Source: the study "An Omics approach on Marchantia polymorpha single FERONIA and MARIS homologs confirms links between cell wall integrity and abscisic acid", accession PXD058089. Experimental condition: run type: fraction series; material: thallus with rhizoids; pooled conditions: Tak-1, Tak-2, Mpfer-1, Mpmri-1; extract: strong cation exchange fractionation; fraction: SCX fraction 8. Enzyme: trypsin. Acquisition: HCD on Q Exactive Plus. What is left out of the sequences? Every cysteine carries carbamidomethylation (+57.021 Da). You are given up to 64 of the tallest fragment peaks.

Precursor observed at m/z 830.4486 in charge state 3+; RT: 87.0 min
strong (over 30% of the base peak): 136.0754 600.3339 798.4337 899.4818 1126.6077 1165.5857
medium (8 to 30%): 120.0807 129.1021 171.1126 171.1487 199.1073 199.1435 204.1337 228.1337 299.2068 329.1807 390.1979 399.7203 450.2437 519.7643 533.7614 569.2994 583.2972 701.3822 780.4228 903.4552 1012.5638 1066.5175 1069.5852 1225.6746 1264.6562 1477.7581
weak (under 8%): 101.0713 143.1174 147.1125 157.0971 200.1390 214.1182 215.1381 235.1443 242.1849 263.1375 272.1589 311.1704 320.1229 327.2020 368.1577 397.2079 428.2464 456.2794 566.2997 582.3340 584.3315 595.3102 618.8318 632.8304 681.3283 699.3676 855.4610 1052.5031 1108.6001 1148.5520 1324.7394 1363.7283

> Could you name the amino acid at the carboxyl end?
K, lysine.

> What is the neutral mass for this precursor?
In daltons, 2488.324, from (m/z − 1.00728) × 3.

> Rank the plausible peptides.
LKDVQDGFYVVVGGITPTPLGEGK (0.99)

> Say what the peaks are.
101.0713: imm Q
120.0807: imm F
129.1021: y1-H2O
136.0754: imm Y
143.1174: internal GI-CO
147.1125: y1
157.0971: internal VG
171.1126: internal GI
171.1487: internal VV-CO
199.1073: internal TP
199.1435: internal VV
200.1390: internal VQ-CO
204.1337: y2
214.1182: internal VGG
215.1381: internal IT
228.1337: internal VQ
235.1443: internal YV-CO
242.1849: b2
263.1375: internal YV
272.1589: internal GIT
320.1229: internal DGF
327.2020: internal VGGI
329.1807: internal GGIT
368.1577: internal GFY
390.1979: y4
397.2079: internal TPTP
399.7203: y8^2
450.2437: y9^2
456.2794: b4
533.7614: b9^2
583.2972: b10^2
595.3102: internal PTPLGE
600.3339: y6
632.8304: b11^2
699.3676: b6
701.3822: y7
780.4228: y8-H2O
798.4337: y8
899.4818: y9
903.4552: b8
1012.5638: y10
1066.5175: b9
1069.5852: y11
1108.6001: y12-H2O
1126.6077: y12
1148.5520: b10-NH3
1165.5857: b10
1225.6746: y13
1264.6562: b11
1324.7394: y14
1363.7283: b12
1477.7581: b14

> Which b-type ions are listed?
b2, b4, b6, b8, b9, b10, b11, b12 and b14.

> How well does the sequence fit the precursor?
Theoretical m/z = 830.4477, thus error = +1.1 ppm.

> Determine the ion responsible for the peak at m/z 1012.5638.
The signal at m/z 1012.5638 corresponds to y10, namely the last 10 residues (ITPTPLGEGK), charge 1+.

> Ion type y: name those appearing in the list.
y1, y2, y4, y6, y7, y8, y9, y10, y11, y12, y13 and y14.